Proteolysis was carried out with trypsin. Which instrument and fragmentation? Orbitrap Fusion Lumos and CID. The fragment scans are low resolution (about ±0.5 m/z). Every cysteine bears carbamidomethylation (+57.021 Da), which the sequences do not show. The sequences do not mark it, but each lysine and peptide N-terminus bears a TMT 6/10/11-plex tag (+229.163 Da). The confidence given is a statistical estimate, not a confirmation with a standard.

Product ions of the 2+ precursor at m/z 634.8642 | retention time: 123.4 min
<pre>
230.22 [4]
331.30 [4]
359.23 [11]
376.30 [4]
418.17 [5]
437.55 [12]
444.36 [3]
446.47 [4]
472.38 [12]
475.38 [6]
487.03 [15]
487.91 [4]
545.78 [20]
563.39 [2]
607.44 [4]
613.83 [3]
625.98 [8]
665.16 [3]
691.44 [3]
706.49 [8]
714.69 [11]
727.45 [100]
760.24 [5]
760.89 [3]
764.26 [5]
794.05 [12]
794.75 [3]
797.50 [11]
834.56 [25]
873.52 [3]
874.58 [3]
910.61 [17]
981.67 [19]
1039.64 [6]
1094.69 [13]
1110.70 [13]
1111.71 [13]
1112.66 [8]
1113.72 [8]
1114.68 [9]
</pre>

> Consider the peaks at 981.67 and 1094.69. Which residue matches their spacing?
Difference 113.02, in line with leucine or isoleucine (L/I) (residue mass 113.08).

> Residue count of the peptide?
8 residues long.

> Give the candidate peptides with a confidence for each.
ELYAQFLR
ID confidence: almost certain
Also possible: -

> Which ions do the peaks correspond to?
y4 = 563.39, y6 = 797.50, y7 = 910.61, b1 = 359.23, b2 = 472.38, b4 = 706.49, b5 = 834.56, b6 = 981.67, b7 = 1094.69, a1 = 331.30, a2 = 444.36, a3 = 607.44, parent-H2O^2 = 625.98

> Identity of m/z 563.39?
At m/z 563.39: y4, corresponding to the last 4 residues (QFLR), charge 1+.

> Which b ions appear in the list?
b1, b2, b4, b5, b6 and b7.

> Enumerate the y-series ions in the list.
y4, y6 and y7.